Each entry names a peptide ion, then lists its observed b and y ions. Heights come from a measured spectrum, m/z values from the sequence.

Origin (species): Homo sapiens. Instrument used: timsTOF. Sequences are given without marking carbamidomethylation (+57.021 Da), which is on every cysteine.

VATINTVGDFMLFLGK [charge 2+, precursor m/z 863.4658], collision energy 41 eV
272.160 66 b(3)+
317.218 99 y(3)+
385.245 68 b(4)+
464.287 94 y(4)+
499.287 85 b(5)+
577.371 48 y(5)+
600.335 45 b(6)+
699.404 45 b(7)+
708.411 62 y(6)+
756.425 37 b(8)+
855.480 22 y(7)+
871.452 45 b(9)+
970.507 100 y(8)+
1027.528 80 y(9)+
1126.597 37 y(10)+
1227.644 62 y(11)+
1262.645 50 b(12)+
1341.687 34 y(12)+
1454.771 40 y(13)+
1555.819 19 y(14)+

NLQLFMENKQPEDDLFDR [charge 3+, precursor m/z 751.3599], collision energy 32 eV
228.134 33 b(2)+
290.146 25 y(2)+
356.193 54 b(3)+
437.214 44 y(3)+
469.277 91 b(4)+
503.727 100 y(8)++
550.298 26 y(4)+
559.787 35 b(9)++
567.757 45 y(9)++
616.345 25 b(5)+
623.816 69 b(10)++
631.804 40 y(10)++
665.325 49 y(5)+
672.342 19 b(11)++
688.826 13 y(11)++
736.864 33 b(12)++
747.386 26 b(6)+
753.347 30 y(12)++
780.352 39 y(6)+
794.377 23 b(13)++
818.867 29 y(13)++
851.891 32 b(14)++
876.428 23 b(7)+
892.401 92 y(14)++
909.395 38 y(7)+
948.943 64 y(15)++
990.471 16 b(8)+
1006.448 67 y(8)+
1012.973 47 y(16)++
1069.515 28 y(17)++
1118.566 28 b(9)+
1134.506 28 y(9)+
1246.625 14 b(10)+

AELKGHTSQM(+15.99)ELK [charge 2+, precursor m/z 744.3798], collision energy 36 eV
201.087 43 b(2)+
314.171 100 b(3)+
636.346 45 b(6)+
664.333 25 y(5)+
824.426 29 b(8)+
989.472 38 y(8)+
1174.589 21 y(10)+
1287.673 17 y(11)+

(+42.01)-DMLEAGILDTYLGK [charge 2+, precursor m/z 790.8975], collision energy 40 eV
289.085 98 b(2)+
317.218 48 y(3)+
402.169 53 b(3)+
480.282 33 y(4)+
531.212 47 b(4)+
581.329 25 y(5)+
602.249 18 b(5)+
659.271 37 b(6)+
696.356 50 y(6)+
772.355 49 b(7)+
809.440 77 y(7)+
885.439 68 b(8)+
922.524 59 y(8)+
979.546 100 y(9)+
1050.583 66 y(10)+
1101.513 31 b(10)+
1179.626 36 y(11)+
1292.710 49 y(12)+